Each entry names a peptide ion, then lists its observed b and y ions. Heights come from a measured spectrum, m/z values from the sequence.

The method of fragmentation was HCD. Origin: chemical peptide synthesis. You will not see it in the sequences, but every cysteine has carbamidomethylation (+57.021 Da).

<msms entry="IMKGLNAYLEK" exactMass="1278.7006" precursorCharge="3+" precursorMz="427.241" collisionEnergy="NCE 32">
<peak_list>
<Peak mz="147.113" i="55" ion="y1"/>
<Peak mz="245.132" i="8" ion="b2"/>
<Peak mz="276.155" i="46" ion="y2"/>
<Peak mz="276.655" i="3" ion="y4²⁺"/>
<Peak mz="373.227" i="1" ion="b3"/>
<Peak mz="389.239" i="62" ion="y3"/>
<Peak mz="430.248" i="11" ion="b4"/>
<Peak mz="518.295" i="51" ion="y9²⁺"/>
<Peak mz="543.332" i="8" ion="b5"/>
<Peak mz="552.303" i="45" ion="y4"/>
<Peak mz="583.816" i="25" ion="y10²⁺"/>
<Peak mz="623.340" i="31" ion="y5"/>
<Peak mz="657.375" i="5" ion="b6"/>
<Peak mz="728.412" i="8" ion="b7"/>
<Peak mz="737.383" i="23" ion="y6"/>
<Peak mz="850.467" i="8" ion="y7"/>
<Peak mz="891.476" i="10" ion="b8"/>
<Peak mz="907.488" i="100" ion="y8"/>
<Peak mz="1035.583" i="13" ion="y9"/>
</peak_list>
</msms>

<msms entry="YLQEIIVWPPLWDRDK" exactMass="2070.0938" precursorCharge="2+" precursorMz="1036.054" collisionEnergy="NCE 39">
<peak_list>
<Peak mz="147.113" i="6" ion="y1"/>
<Peak mz="277.155" i="24" ion="b2"/>
<Peak mz="405.213" i="33" ion="b3"/>
<Peak mz="418.241" i="33" ion="y3"/>
<Peak mz="533.268" i="4" ion="y4"/>
<Peak mz="534.256" i="33" ion="b4"/>
<Peak mz="647.340" i="14" ion="b5"/>
<Peak mz="719.347" i="8" ion="y5"/>
<Peak mz="760.424" i="4" ion="b6"/>
<Peak mz="832.431" i="4" ion="y6"/>
<Peak mz="929.484" i="19" ion="y7"/>
<Peak mz="1026.537" i="100" ion="y8"/>
<Peak mz="1212.616" i="37" ion="y9"/>
<Peak mz="1311.684" i="30" ion="y10"/>
<Peak mz="1424.769" i="24" ion="y11"/>
<Peak mz="1537.853" i="6" ion="y12"/>
<Peak mz="1538.841" i="6" ion="b12"/>
<Peak mz="1666.895" i="7" ion="y13"/>
</peak_list>
</msms>

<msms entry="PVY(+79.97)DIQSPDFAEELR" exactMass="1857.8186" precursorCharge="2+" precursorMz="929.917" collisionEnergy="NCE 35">
<peak_list>
<Peak mz="175.119" i="15" ion="y1"/>
<Peak mz="197.128" i="32" ion="b2"/>
<Peak mz="288.203" i="22" ion="y2"/>
<Peak mz="417.246" i="9" ion="y3"/>
<Peak mz="440.158" i="31" ion="b3"/>
<Peak mz="546.288" i="3" ion="y4"/>
<Peak mz="555.185" i="100" ion="b4"/>
<Peak mz="617.325" i="7" ion="y5"/>
<Peak mz="668.269" i="13" ion="b5"/>
<Peak mz="764.394" i="46" ion="y6"/>
<Peak mz="796.328" i="3" ion="b6"/>
<Peak mz="879.421" i="7" ion="y7"/>
<Peak mz="976.473" i="56" ion="y8"/>
<Peak mz="1063.505" i="54" ion="y9"/>
<Peak mz="1191.564" i="34" ion="y10"/>
<Peak mz="1304.648" i="19" ion="y11"/>
<Peak mz="1419.675" i="12" ion="y12"/>
<Peak mz="1662.705" i="6" ion="y13"/>
</peak_list>
</msms>

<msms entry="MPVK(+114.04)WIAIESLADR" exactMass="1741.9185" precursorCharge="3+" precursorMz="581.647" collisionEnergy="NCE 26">
<peak_list>
<Peak mz="175.119" i="7" ion="y1"/>
<Peak mz="181.095" i="1" ion="y3²⁺"/>
<Peak mz="229.101" i="2" ion="b2"/>
<Peak mz="237.637" i="2" ion="y4²⁺"/>
<Peak mz="281.153" i="3" ion="y5²⁺"/>
<Peak mz="290.146" i="7" ion="y2"/>
<Peak mz="328.169" i="5" ion="b3"/>
<Peak mz="345.674" i="4" ion="y6²⁺"/>
<Peak mz="361.183" i="32" ion="y3"/>
<Peak mz="378.697" i="2" ion="b5²⁺"/>
<Peak mz="402.217" i="12" ion="y7²⁺"/>
<Peak mz="435.239" i="8" ion="b6²⁺"/>
<Peak mz="437.735" i="2" ion="y8²⁺"/>
<Peak mz="470.757" i="24" ion="b7²⁺"/>
<Peak mz="474.267" i="18" ion="y4"/>
<Peak mz="494.277" i="1" ion="y9²⁺"/>
<Peak mz="527.299" i="11" ion="b8²⁺"/>
<Peak mz="561.299" i="81" ion="y5"/>
<Peak mz="570.307" i="4" ion="b4"/>
<Peak mz="587.317" i="2" ion="y10²⁺"/>
<Peak mz="591.821" i="7" ion="b9²⁺"/>
<Peak mz="635.337" i="7" ion="b10²⁺"/>
<Peak mz="690.342" i="100" ion="y6"/>
<Peak mz="691.879" i="2" ion="b11²⁺"/>
<Peak mz="708.386" i="4" ion="y11²⁺"/>
<Peak mz="756.386" i="10" ion="b5"/>
<Peak mz="757.920" i="4" ion="y12²⁺"/>
<Peak mz="803.426" i="44" ion="y7"/>
<Peak mz="806.446" i="18" ion="y13²⁺"/>
<Peak mz="869.470" i="20" ion="b6"/>
<Peak mz="874.463" i="30" ion="y8"/>
<Peak mz="940.507" i="48" ion="b7"/>
<Peak mz="987.547" i="3" ion="y9"/>
<Peak mz="1053.591" i="13" ion="b8"/>
<Peak mz="1173.626" i="2" ion="y10"/>
<Peak mz="1182.634" i="1" ion="b9"/>
</peak_list>
</msms>

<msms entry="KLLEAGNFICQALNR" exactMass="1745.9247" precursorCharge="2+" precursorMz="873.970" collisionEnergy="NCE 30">
<peak_list>
<Peak mz="175.119" i="4" ion="y1"/>
<Peak mz="242.186" i="3" ion="b2"/>
<Peak mz="289.162" i="3" ion="y2"/>
<Peak mz="355.270" i="4" ion="b3"/>
<Peak mz="402.246" i="2" ion="y3"/>
<Peak mz="473.283" i="3" ion="y4"/>
<Peak mz="484.313" i="3" ion="b4"/>
<Peak mz="555.350" i="4" ion="b5"/>
<Peak mz="601.342" i="2" ion="y5"/>
<Peak mz="726.414" i="1" ion="b7"/>
<Peak mz="753.380" i="1" ion="y13²⁺"/>
<Peak mz="761.372" i="9" ion="y6"/>
<Peak mz="873.483" i="24" ion="b8"/>
<Peak mz="874.456" i="100" ion="y7"/>
<Peak mz="986.567" i="2" ion="b9"/>
<Peak mz="1021.525" i="5" ion="y8"/>
<Peak mz="1135.568" i="4" ion="y9"/>
<Peak mz="1192.589" i="11" ion="y10"/>
<Peak mz="1263.626" i="10" ion="y11"/>
<Peak mz="1392.669" i="5" ion="y12"/>
<Peak mz="1505.753" i="3" ion="y13"/>
</peak_list>
</msms>

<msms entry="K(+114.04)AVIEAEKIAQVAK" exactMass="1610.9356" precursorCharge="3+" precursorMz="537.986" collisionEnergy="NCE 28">
<peak_list>
<Peak mz="147.113" i="21" ion="y1"/>
<Peak mz="218.150" i="15" ion="y2"/>
<Peak mz="314.182" i="15" ion="b2"/>
<Peak mz="315.203" i="2" ion="y6²⁺"/>
<Peak mz="317.218" i="5" ion="y3"/>
<Peak mz="379.250" i="16" ion="y7²⁺"/>
<Peak mz="413.251" i="22" ion="b3"/>
<Peak mz="443.771" i="5" ion="y8²⁺"/>
<Peak mz="445.277" i="6" ion="y4"/>
<Peak mz="479.290" i="29" ion="y9²⁺"/>
<Peak mz="492.280" i="2" ion="b8²⁺"/>
<Peak mz="516.314" i="37" ion="y5"/>
<Peak mz="543.811" i="20" ion="y10²⁺"/>
<Peak mz="548.822" i="6" ion="b9²⁺"/>
<Peak mz="584.340" i="4" ion="b10²⁺"/>
<Peak mz="600.353" i="44" ion="y11²⁺"/>
<Peak mz="629.398" i="42" ion="y6"/>
<Peak mz="648.370" i="13" ion="b11²⁺"/>
<Peak mz="649.888" i="100" ion="y12²⁺"/>
<Peak mz="655.377" i="15" ion="b5"/>
<Peak mz="685.406" i="60" ion="y13²⁺"/>
<Peak mz="697.904" i="7" ion="b12²⁺"/>
<Peak mz="726.414" i="13" ion="b6"/>
<Peak mz="733.422" i="6" ion="b13²⁺"/>
<Peak mz="757.493" i="16" ion="y7"/>
<Peak mz="855.457" i="19" ion="b7"/>
<Peak mz="886.536" i="6" ion="y8"/>
<Peak mz="957.573" i="7" ion="y9"/>
<Peak mz="983.552" i="5" ion="b8"/>
<Peak mz="1086.615" i="5" ion="y10"/>
</peak_list>
</msms>